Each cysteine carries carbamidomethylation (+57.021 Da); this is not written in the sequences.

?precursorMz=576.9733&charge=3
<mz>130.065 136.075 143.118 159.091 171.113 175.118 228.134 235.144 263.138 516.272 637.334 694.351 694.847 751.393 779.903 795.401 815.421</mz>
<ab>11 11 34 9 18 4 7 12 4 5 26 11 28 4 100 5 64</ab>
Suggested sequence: VAGLDLESGRELWQR
Certainty: 0.99
Not ruled out: none found
Mods: none
Precursor mass error: +1.5 ppm
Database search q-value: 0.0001
Species: Pseudomonas putida
Order taken from the database: L6-E7, S8-Q14
Assignments: 779.903 (y13 2+), 815.421 (y14 2+), 143.118 (a2), 694.847 (y11 2+), 637.334 (y10 2+), 171.113 (b2), 159.091 (Imm-W), 228.134 (b3), 516.272 (y8 2+), 751.393 (y12 2+), 175.118 (y1)

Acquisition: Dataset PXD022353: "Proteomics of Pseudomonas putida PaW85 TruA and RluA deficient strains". Taxon: Pseudomonas putida KT2440. Sample details: strain: PaW85 (KT2440 isogenic); material: whole cells; genotype: wild type; medium: M9 glucose + casamino acids; time: mid-log phase. Enzymatic digestion was performed using trypsin. Analysis was carried out on LTQ Orbitrap XL.